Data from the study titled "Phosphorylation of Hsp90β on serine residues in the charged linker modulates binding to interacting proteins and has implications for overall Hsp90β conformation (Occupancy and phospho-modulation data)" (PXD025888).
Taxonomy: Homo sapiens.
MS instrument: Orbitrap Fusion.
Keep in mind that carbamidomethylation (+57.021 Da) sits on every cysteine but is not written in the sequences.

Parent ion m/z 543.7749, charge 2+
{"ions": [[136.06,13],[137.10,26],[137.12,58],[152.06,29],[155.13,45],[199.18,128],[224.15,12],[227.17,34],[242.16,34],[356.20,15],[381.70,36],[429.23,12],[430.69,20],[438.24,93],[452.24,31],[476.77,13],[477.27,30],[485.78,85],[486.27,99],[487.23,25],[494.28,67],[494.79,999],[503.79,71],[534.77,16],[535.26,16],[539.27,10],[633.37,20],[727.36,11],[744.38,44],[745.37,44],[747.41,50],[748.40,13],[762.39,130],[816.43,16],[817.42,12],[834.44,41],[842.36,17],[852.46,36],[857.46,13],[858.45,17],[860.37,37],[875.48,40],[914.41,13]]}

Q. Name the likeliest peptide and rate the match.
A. LLGR[+10.0083]NS[+79.9663]NSK[+8.0142]
Match probability: 0.99
Alternatives: none close

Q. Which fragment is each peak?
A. [(155.13, "y1"), (242.16, "y2"), (356.20, "y3"), (860.37, "y7"), (430.69, "y7++"), (487.23, "y8++"), (227.17, "b2"), (137.12, "y1-H2O"), (224.15, "y2-H2O"), (539.27, "y5-H3PO4"), (762.39, "y7-H3PO4"), (842.36, "y7-H2O"), (381.70, "y7-H3PO4++"), (875.48, "y8-H3PO4"), (438.24, "y8-H3PO4++"), (633.37, "b6-H3PO4"), (747.41, "b7-H3PO4"), (834.44, "b8-H3PO4"), (914.41, "b8-H2O"), (199.18, "a2"), (494.79, "precursor-H3PO4++"), (534.77, "precursor-H2O++"), (535.26, "precursor-NH3++"), (748.40, "b7-H3PO4 13C")]

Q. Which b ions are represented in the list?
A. b2.

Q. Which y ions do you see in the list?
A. y1, y2, y3, y7 and y8.

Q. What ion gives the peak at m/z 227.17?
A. That's b2 at m/z 227.17, in other words the first 2 residues (LL), charge 1+.